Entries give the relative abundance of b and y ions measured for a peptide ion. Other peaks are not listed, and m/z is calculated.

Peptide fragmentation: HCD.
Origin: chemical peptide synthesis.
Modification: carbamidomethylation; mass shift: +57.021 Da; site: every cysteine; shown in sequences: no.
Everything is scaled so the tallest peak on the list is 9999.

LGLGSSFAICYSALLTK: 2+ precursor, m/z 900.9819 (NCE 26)
{147.113, 679} [y1]
{171.113, 684} [b2]
{248.160, 2514} [y2]
{284.197, 720} [b3]
{341.218, 892} [b4]
{361.245, 2420} [y3]
{428.250, 668} [b5]
{474.329, 1268} [y4]
{515.282, 539} [b6]
{534.792, 57} [y9^2+]
{545.366, 1110} [y5]
{632.398, 2057} [y6]
{643.844, 169} [y11^2+]
{662.351, 820} [b7]
{730.876, 174} [y13^2+]
{733.388, 1926} [b8]
{759.387, 429} [y14^2+]
{795.461, 2330} [y7]
{815.929, 1550} [y15^2+]
{844.440, 781} [y16^2+]
{846.472, 1424} [b9]
{955.492, 9999} [y8]
{1006.503, 272} [b10]
{1068.576, 6889} [y9]
{1139.613, 7509} [y10]
{1169.566, 216} [b11]
{1256.598, 165} [b12]
{1286.681, 3899} [y11]
{1327.635, 403} [b13]
{1373.713, 2815} [y12]
{1440.719, 372} [b14]
{1460.745, 1289} [y13]
{1517.767, 1478} [y14]
{1553.803, 81} [b15]

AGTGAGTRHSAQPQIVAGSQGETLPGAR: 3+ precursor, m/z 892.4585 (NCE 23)
{175.119, 936} [y1]
{400.230, 6244} [y4]
{513.314, 1056} [y5]
{548.268, 4606} [b12^2+]
{614.362, 1280} [y6]
{621.826, 721} [y13^2+]
{660.824, 7660} [b14^2+]
{717.366, 9999} [b15^2+]
{743.405, 698} [y7]
{766.900, 7197} [b16^2+]
{790.923, 3249} [y16^2+]
{800.426, 3515} [y8]
{802.419, 4875} [b17^2+]
{830.929, 1506} [b18^2+]
{928.485, 1432} [y9]
{938.475, 1177} [b20^2+]
{967.470, 1791} [b11]
{1015.517, 2317} [y10]
{1031.507, 746} [b22^2+]
{1072.538, 7631} [y11]
{1095.529, 7529} [b12]
{1131.091, 914} [y22^2+]
{1138.573, 1031} [b24^2+]
{1143.575, 7245} [y12]
{1242.644, 3642} [y13]
{1355.728, 1219} [y14]

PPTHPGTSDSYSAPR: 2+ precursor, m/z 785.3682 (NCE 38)
{175.119, 464} [y1]
{195.113, 577} [b2]
{272.172, 765} [y2]
{296.160, 959} [b3]
{343.209, 228} [y3]
{430.241, 286} [y4]
{433.219, 1898} [b4]
{489.220, 76} [b10^2+]
{569.262, 767} [y11^2+]
{593.304, 254} [y5]
{637.792, 500} [y12^2+]
{680.336, 3112} [y6]
{688.315, 103} [y13^2+]
{736.842, 634} [y14^2+]
{795.363, 400} [y7]
{882.395, 594} [y8]
{890.400, 418} [b9]
{983.443, 649} [y9]
{1040.464, 1721} [y10]
{1137.517, 9999} [y11]
{1274.576, 369} [y12]
{1298.565, 136} [b13]
{1375.624, 586} [y13]
{1472.676, 242} [y14]

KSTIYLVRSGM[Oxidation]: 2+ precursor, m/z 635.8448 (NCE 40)
{166.053, 6287} [y1]
{216.134, 4868} [b2]
{223.075, 1266} [y2]
{283.142, 352} [y5^2+]
{310.107, 1070} [y3]
{317.182, 2481} [b3]
{421.215, 379} [y7^2+]
{430.266, 1047} [b4]
{466.208, 2179} [y4]
{565.276, 4160} [y5]
{593.329, 740} [b5]
{678.360, 6478} [y6]
{706.413, 461} [b6]
{805.482, 1611} [b7]
{841.424, 9999} [y7]
{954.508, 2854} [y8]
{1055.555, 2159} [y9]
{1142.587, 2489} [y10]

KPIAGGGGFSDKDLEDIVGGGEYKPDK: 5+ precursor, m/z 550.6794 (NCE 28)
{147.113, 439} [y1]
{226.155, 129} [b2]
{262.140, 101} [y2]
{291.174, 130} [b7^2+]
{319.685, 101} [b8^2+]
{325.679, 135} [y5^2+]
{339.239, 338} [b3]
{350.514, 793} [y10^3+]
{359.193, 1088} [y3]
{388.208, 144} [y11^3+]
{393.219, 179} [b9^2+]
{410.276, 196} [b4]
{418.711, 507} [y7^2+]
{436.735, 135} [b10^2+]
{447.222, 1339} [y8^2+]
{467.298, 224} [b5]
{475.733, 9999} [y9^2+]
{487.287, 278} [y4]
{525.267, 7045} [y10^2+]
{529.927, 80} [b16^3+]
{558.296, 185} [b12^2+]
{581.341, 469} [b7]
{581.809, 580} [y11^2+]
{588.300, 99} [y16^3+]
{615.809, 968} [b13^2+]
{626.642, 218} [y17^3+]
{638.362, 1704} [b8]
{639.322, 1047} [y12^2+]
{650.351, 510} [y5]
{655.653, 1185} [y18^3+]
{672.351, 1333} [b14^2+]
{703.844, 113} [y13^2+]
{704.676, 173} [y19^3+]
{723.683, 116} [y20^3+]
{736.873, 738} [b15^2+]
{779.393, 128} [y6]
{794.386, 5390} [b16^2+]
{817.899, 88} [y15^2+]
{836.415, 227} [y7]
{850.928, 1385} [b17^2+]
{872.462, 80} [b10]
{893.436, 369} [y8]
{950.458, 1323} [y9]
{987.489, 204} [b11]
{1049.526, 164} [y10]
{1050.516, 87} [b22^2+]

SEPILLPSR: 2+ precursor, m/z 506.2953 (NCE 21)
{175.119, 7} [y1]
{217.082, 683} [b2]
{262.151, 5} [y2]
{314.135, 107} [b3]
{349.732, 7} [y6^2+]
{359.204, 409} [y3]
{398.258, 9999} [y7^2+]
{427.219, 133} [b4]
{462.779, 21} [y8^2+]
{472.288, 442} [y4]
{540.303, 146} [b5]
{585.372, 673} [y5]
{653.387, 74} [b6]
{698.456, 116} [y6]
{795.509, 810} [y7]

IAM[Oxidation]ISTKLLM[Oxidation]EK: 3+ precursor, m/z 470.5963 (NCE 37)
{147.113, 8329} [y1]
{185.128, 5507} [b2]
{276.155, 3613} [y2]
{332.164, 4135} [b3]
{381.215, 295} [b7^2+]
{389.231, 826} [y6^2+]
{423.191, 8056} [y3]
{439.754, 1216} [y7^2+]
{445.248, 508} [b4]
{483.270, 4211} [y8^2+]
{536.275, 7831} [y4]
{539.812, 3232} [y9^2+]
{567.817, 259} [b10^2+]
{613.330, 2055} [y10^2+]
{632.338, 382} [b11^2+]
{648.849, 1410} [y11^2+]
{649.359, 9999} [y5]
{761.423, 826} [b7]
{777.454, 3696} [y6]
{874.507, 669} [b8]
{878.502, 3769} [y7]
{965.534, 9325} [y8]
{1078.618, 4040} [y9]

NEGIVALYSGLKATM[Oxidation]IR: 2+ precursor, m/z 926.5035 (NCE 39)
{175.119, 3718} [y1]
{244.093, 9999} [b2]
{288.203, 897} [y2]
{301.114, 9379} [b3]
{414.198, 1938} [b4]
{513.267, 516} [b5]
{607.323, 884} [y5]
{992.556, 652} [y9]
{1155.619, 951} [y10]
{1339.740, 579} [y12]

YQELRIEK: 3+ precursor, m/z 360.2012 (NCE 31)
{147.113, 9999} [y1]
{273.174, 893} [y4^2+]
{276.155, 2121} [y2]
{292.129, 1496} [b2]
{329.716, 3713} [y5^2+]
{345.682, 234} [b5^2+]
{389.239, 1612} [y3]
{394.237, 3193} [y6^2+]
{458.267, 894} [y7^2+]
{545.341, 4729} [y4]
{658.425, 5854} [y5]
{787.467, 2673} [y6]

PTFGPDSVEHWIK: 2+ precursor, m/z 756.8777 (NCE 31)
{147.113, 3479} [y1]
{199.108, 7104} [b2]
{260.197, 3012} [y2]
{346.176, 1738} [b3]
{403.198, 2440} [b4]
{446.276, 3025} [y3]
{534.243, 3625} [b10^2+]
{555.783, 4257} [y9^2+]
{583.335, 4079} [y4]
{584.293, 4553} [y10^2+]
{615.277, 1452} [b6]
{627.283, 4126} [b11^2+]
{657.828, 7714} [y11^2+]
{683.825, 1213} [b12^2+]
{702.309, 299} [b7]
{708.351, 3252} [y12^2+]
{712.378, 2646} [y5]
{801.378, 278} [b8]
{811.446, 908} [y6]
{898.478, 4260} [y7]
{930.420, 1277} [b9]
{1013.505, 1492} [y8]
{1067.479, 3091} [b10]
{1110.558, 7182} [y9]
{1167.579, 9999} [y10]
{1253.559, 1198} [b11]
{1314.648, 6518} [y11]
{1366.643, 915} [b12]
{1415.695, 1753} [y12]

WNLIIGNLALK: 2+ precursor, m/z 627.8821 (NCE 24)
{147.113, 536} [y1]
{260.197, 454} [y2]
{301.130, 7070} [b2]
{331.234, 386} [y3]
{364.737, 42} [y7^2+]
{414.214, 5995} [b3]
{421.279, 55} [y8^2+]
{444.318, 168} [y4]
{477.821, 452} [y9^2+]
{527.298, 2700} [b4]
{534.842, 41} [y10^2+]
{558.361, 419} [y5]
{615.382, 6152} [y6]
{640.382, 846} [b5]
{697.403, 79} [b6]
{728.466, 9999} [y7]
{811.446, 38} [b7]
{841.551, 5693} [y8]
{924.530, 78} [b8]
{954.635, 4611} [y9]
{995.567, 89} [b9]
{1068.678, 1063} [y10]
{1108.651, 129} [b10]

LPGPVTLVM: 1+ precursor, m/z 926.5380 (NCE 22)
{211.144, 239} [b2]
{464.287, 1905} [b5]
{565.334, 2185} [b6]
{659.380, 691} [y6]
{678.419, 5463} [b7]
{716.401, 1837} [y7]
{777.487, 9999} [b8]
{813.454, 2157} [y8]

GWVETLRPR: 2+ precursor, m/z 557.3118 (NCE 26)
{175.119, 2458} [y1]
{244.108, 9999} [b2]
{321.706, 3291} [y5^2+]
{435.761, 3740} [y7^2+]
{771.447, 3855} [y6]
{842.452, 2788} [b7]